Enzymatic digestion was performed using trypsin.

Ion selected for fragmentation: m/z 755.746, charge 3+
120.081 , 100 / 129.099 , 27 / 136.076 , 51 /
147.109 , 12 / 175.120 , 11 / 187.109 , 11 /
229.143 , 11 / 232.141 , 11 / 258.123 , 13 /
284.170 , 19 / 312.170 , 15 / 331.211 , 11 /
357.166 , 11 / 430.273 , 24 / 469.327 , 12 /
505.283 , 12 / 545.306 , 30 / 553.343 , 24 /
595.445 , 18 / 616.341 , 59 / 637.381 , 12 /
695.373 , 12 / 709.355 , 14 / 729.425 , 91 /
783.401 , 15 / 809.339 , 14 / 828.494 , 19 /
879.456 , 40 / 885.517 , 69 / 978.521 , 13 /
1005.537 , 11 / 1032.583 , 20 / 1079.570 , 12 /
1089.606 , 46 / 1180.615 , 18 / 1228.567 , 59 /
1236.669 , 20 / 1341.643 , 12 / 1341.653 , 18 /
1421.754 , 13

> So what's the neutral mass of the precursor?
Result 2264.216 Da; calc: (m/z − 1.00728) × 3.

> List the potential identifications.
1. VSTSVGTVLGQFGFGVLADVVGR | 99%

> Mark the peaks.
imm. F 120.081 | y1 175.120 | b2 187.109 | y2 232.141 | y3 331.211 | y4 430.273 | y5 545.306 | y6 616.341 | y7 729.425 | y8 828.494 | y9 885.517 | y10 1032.583 | y11 1089.606 | y12 1236.669 | y14 1421.754